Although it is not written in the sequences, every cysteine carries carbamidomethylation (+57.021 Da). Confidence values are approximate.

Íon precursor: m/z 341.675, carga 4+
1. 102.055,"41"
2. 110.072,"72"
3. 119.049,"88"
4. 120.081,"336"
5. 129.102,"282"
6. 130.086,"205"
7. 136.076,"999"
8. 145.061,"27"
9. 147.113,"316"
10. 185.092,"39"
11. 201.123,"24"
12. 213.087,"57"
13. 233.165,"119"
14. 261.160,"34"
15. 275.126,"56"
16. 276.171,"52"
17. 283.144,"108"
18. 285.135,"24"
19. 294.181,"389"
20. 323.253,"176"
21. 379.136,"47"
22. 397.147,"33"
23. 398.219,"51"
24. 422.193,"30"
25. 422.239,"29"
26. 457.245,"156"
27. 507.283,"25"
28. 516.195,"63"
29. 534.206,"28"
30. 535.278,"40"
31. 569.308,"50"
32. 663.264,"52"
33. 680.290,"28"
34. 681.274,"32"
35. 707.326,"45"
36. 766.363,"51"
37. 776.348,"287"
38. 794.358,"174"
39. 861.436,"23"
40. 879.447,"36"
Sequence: IFHHN[Deamidated]GSLYFK, probability 95%
Modified residues: deamidation on N5; Chemical formula: C66H90N16O16; Matched intensity: 81%; Bonds covered: 8 of 10; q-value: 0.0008; Precursor neutral mass: 1362.671 Da; Order taken from the database: I1-F2, N5-G6
Fragment annotation:
  110.072 immonium H
  120.081 immonium F
  129.102 y1-H2O
  130.086 y1-NH3
  136.076 immonium Y
  145.061 int GS
  147.113 y1
  201.123 int SL
  233.165 a2
  261.160 b2
  275.126 int HH
  276.171 y2-H2O
  285.135 int FH
  294.181 y2
  397.147 int HN[Deamidated]GS
  398.219 b3
  422.193 int FHH
  457.245 y3
  507.283 a4
  535.278 b4
  707.326 b6
  766.363 a7
  776.348 b7-H2O
  794.358 b7

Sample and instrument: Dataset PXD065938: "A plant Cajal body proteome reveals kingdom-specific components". The sample comes from Nicotiana benthamiana. Experimental condition: material: leaf; extract: streptavidin-enriched biotinylated proteins; treatment: biotin labelling; method: Q Exactive HF, top7; pooled peak list. Digestion was done with trypsin. The software merged each recognised isotope cluster into one peak at charge 1.